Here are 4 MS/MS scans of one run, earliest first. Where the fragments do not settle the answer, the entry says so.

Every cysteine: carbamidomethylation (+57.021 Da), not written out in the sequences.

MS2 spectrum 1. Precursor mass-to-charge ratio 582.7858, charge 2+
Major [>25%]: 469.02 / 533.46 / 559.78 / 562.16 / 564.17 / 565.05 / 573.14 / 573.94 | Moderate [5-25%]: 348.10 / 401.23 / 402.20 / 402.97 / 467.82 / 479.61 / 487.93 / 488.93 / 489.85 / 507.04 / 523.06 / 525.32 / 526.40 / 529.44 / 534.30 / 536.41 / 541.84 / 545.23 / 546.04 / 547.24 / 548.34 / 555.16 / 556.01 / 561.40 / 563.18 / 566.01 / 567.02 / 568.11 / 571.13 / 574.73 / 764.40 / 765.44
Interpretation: VPGGPGPSDPER
Estimated confidence: good, 90%
Not ruled out: none
Interpreted peaks: 401.23 -> y3, 533.46 -> y11^2, 562.16 -> b7, 573.94 -> precursor-18^2, 764.40 -> b9, 765.44 -> b9 isotope

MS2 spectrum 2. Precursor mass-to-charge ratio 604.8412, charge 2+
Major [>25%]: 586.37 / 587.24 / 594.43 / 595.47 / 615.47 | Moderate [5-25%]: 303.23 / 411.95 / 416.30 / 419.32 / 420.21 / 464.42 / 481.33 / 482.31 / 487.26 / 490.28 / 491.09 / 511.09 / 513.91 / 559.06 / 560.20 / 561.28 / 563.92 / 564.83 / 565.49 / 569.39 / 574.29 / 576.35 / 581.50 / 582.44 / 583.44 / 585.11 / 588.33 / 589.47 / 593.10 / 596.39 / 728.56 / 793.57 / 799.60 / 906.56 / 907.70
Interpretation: [Gln->pyro-Glu]-QAVQALQALQR
Estimated confidence: firm, 99%
Not ruled out: none
Interpreted peaks: 303.23 -> y2, 416.30 -> y3, 464.42 -> y8^2 or b5-17, 481.33 -> b5, 487.26 -> y4, 513.91 -> y9^2, 576.35 -> b6-18, 594.43 -> b6, 615.47 -> y5, 728.56 -> y6, 793.57 -> b8, 799.60 -> y7, 906.56 -> b9, 907.70 -> b9 isotope

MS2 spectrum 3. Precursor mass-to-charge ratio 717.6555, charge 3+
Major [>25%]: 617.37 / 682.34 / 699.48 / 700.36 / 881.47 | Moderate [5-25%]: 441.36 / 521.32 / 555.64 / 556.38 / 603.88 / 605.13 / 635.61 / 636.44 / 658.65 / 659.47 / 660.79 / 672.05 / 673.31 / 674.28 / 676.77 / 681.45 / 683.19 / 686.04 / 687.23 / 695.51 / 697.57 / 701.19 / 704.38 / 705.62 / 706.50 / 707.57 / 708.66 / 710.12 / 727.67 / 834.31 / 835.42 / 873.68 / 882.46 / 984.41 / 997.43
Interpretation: EGANFDSIYICPSTFACAK
Estimated confidence: good, 90%
Not ruled out: none
Interpreted peaks: 441.36 -> y8^2, 521.32 -> y9^2, 617.37 -> b6-17, 659.47 -> y11^2, 834.31 -> b8, 881.47 -> y8, 882.46 -> y8 isotope, 997.43 -> b9

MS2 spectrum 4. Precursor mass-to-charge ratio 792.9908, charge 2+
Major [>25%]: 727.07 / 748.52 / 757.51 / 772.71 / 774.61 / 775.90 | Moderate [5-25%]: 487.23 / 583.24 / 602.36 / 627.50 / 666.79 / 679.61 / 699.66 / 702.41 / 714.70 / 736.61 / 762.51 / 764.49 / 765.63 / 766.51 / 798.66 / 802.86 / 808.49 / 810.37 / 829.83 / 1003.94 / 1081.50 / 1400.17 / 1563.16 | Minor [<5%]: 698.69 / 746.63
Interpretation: none found

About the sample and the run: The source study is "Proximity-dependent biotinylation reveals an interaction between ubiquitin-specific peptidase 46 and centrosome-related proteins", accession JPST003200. Source organism: Mus musculus. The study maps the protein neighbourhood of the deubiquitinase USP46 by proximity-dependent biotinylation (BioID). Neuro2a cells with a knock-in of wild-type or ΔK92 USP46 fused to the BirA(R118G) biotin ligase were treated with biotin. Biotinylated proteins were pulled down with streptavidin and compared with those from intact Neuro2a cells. Streptavidin pull-down of biotinylated proteins, SDS-PAGE cut into 15 slices per lane, in-gel trypsin digestion; nanoLC C18 with LTQ-Orbitrap Velos Pro, top-12 data-dependent ion-trap CID, Mascot search. Digestion protease: trypsin. MS2 resolution: low (0.5 m/z tolerance).